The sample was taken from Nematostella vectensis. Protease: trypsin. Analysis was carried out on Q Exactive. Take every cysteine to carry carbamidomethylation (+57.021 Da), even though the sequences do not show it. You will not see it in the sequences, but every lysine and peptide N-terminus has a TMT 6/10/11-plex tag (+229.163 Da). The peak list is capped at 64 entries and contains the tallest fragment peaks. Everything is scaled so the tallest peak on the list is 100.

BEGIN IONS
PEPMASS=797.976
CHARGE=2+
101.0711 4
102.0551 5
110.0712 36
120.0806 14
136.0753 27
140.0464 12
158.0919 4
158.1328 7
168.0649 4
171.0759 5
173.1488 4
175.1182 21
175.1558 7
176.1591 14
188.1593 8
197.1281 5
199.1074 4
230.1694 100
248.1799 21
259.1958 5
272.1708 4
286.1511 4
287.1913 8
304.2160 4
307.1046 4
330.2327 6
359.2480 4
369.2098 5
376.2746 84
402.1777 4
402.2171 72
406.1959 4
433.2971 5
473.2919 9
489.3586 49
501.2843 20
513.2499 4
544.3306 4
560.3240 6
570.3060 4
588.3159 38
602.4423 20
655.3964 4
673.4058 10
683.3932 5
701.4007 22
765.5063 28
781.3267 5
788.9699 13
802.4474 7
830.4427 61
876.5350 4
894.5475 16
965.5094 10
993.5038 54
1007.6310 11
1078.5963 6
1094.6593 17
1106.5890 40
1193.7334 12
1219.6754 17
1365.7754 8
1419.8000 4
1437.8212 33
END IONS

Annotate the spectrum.
102.0551: immonium E; 136.0753: immonium Y; 230.1694: whole tag; 259.1958: a1; 287.1913: b1; 359.2480: y1-NH3; 376.2746: y1; 402.2171: b2; 406.1959: int IEY; 473.2919: a3; 489.3586: y2; 501.2843: b3; 560.3240: a4; 570.3060: b4-H2O; 588.3159: b4; 602.4423: y3; 673.4058: a5; 683.3932: b5-H2O; 701.4007: b5; 765.5063: y4; 788.9699: prec-H2O++; 802.4474: a6; 830.4427: b6; 876.5350: y5-H2O; 894.5475: y5; 965.5094: a7; 993.5038: b7; 1007.6310: y6; 1078.5963: a8; 1094.6593: y7; 1106.5890: b8; 1193.7334: y8; 1219.6754: b9

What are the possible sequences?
{"GDVSIEYIIK": 0.99}

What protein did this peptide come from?
Uncharacterized protein (NEMVEDRAFT_v1g248763, A7T5Y5), residues 5 to 14; number of other genes with the same peptide: 1.

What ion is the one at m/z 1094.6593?
The ion observed at m/z 1094.6593 is y7. It represents the last 7 residues (SIEYIIK), charge 1+.

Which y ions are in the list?
y1, y2, y3, y4, y5, y6, y7 and y8.